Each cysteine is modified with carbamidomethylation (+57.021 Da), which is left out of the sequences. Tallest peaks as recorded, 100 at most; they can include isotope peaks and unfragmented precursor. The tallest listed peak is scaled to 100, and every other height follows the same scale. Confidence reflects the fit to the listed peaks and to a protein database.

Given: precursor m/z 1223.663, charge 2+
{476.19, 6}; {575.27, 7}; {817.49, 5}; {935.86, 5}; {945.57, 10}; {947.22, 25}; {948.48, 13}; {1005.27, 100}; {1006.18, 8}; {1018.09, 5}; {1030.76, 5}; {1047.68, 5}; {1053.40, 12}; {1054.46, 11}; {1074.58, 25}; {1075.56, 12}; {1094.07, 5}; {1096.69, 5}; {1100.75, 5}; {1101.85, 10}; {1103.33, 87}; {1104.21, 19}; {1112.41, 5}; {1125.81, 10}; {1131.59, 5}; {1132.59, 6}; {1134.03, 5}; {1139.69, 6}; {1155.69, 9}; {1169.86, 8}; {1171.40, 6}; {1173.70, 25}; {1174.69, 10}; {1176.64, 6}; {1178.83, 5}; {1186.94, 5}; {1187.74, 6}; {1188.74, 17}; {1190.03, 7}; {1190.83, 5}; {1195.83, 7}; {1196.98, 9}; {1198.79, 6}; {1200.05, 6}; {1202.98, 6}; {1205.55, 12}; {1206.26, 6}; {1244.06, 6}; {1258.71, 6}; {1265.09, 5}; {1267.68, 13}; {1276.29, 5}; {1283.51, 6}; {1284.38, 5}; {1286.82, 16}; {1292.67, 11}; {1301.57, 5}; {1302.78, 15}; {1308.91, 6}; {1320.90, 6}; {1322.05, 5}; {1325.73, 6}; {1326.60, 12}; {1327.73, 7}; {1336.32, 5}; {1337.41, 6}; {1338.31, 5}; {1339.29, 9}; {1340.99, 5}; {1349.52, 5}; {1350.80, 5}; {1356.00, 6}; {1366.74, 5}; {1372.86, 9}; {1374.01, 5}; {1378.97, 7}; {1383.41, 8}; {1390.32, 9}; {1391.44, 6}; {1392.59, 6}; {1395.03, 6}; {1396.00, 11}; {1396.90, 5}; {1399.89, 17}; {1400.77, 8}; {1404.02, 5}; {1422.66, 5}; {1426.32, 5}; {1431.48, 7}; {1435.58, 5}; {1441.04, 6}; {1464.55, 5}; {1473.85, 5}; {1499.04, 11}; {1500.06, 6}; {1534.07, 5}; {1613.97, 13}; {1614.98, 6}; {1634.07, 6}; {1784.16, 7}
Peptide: QIPVPQGIDVLLVEQEIVGDER
P(correct): 99%
Alternatives: n/a
PTMs: none | Molecular formula: C108H180N28O36 | Explained intensity: 43% | Cleavages seen: 13 of 21 | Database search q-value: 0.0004 | Neutral mass: 2445.311 Da | Order taken from the database: Q1-I2, P3-V4, P5-Q6, G7-I8, E16-I17, G19-R22
Assigned peaks:
y4: 476.19
y5: 575.27
y7: 817.49
y8: 945.57
y18++: 1005.27
b10-NH3: 1030.76
b10: 1047.68
y9: 1074.58
y9 iso1: 1075.56
y20++: 1103.33
y10-H2O: 1155.69
y10: 1173.70
y10 iso1: 1174.69
y11: 1286.82
b13-NH3: 1356.00
b13: 1372.86
b13 iso1: 1374.01
y12: 1399.89
y12 iso1: 1400.77
y13: 1499.04
y13 iso1: 1500.06
y14: 1613.97
y14 iso1: 1614.98
y16: 1784.16

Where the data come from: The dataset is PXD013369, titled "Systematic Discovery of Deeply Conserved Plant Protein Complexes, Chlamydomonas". The biological material was derived from Chlamydomonas reinhardtii. Experimental condition: run type: fraction series; strain: UTEX 2337 (cell wall-less); material: whole cells; extract: nuclear extract (CelLytic PN kit); method: size exclusion fractionation (BioSep-SEC-s4000), Orbitrap Fusion; fraction: 27. Proteins were subjected to digestion with trypsin. Fragment masses are of low resolution, good to about 0.5 m/z.